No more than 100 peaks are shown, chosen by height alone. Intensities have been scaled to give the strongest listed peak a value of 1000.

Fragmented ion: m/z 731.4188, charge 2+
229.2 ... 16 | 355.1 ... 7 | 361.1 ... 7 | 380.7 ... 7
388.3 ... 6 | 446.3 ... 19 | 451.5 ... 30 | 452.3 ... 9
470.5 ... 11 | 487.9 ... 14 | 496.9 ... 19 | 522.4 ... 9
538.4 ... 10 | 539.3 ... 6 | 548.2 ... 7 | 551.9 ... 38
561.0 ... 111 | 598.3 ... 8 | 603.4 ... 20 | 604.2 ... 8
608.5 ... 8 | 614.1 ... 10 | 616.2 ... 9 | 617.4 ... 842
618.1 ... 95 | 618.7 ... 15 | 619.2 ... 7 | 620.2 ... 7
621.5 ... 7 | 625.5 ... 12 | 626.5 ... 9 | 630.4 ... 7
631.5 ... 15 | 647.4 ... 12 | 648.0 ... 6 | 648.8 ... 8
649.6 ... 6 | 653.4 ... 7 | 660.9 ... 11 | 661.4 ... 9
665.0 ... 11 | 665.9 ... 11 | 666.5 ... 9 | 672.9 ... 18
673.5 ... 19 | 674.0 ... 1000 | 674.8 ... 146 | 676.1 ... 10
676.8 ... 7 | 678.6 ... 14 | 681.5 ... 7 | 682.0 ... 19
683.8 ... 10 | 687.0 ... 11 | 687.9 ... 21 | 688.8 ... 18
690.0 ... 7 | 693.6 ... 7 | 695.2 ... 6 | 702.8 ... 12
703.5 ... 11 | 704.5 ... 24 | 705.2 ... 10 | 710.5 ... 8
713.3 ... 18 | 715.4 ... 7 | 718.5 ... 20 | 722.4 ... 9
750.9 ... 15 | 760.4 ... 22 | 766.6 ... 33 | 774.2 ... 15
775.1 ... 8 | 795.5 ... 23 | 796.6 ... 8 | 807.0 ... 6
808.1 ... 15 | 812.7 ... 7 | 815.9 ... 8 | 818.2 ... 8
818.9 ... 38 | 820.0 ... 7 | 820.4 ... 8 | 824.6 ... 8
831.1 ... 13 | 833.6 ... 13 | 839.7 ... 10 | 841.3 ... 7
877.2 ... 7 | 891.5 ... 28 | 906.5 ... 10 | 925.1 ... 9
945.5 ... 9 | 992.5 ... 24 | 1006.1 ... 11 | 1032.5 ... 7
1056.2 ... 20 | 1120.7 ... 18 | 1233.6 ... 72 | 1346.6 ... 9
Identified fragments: 760.4 [b4], 891.5 [b5], 992.5 [b6], 1233.6 [b8]
Interpretation: (+304.21)-ENVIMTQILP
Posterior probability: 0.90
Alternatives: none found
Modified residues: a TMTpro tag on the N-terminus | Elemental formula: C59[13C]7H113N13[15N]2O19S | Error: -0.2 ppm | Explained intensity: 4% | Observed mass: 1460.823 Da | Cleavage: one end was not made by the enzyme

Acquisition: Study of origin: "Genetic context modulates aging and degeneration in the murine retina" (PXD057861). Sample source (organism): Mus musculus. Recorded for this sample: material: retina; mixed conditions: nine mouse strains at 4, 12 and 18 months, both sexes, plus pooled carrier channel. The digestion used trypsin. These are CID spectra acquired on Orbitrap Eclipse. Fragments were measured at unit resolution, so match them within 0.5 m/z.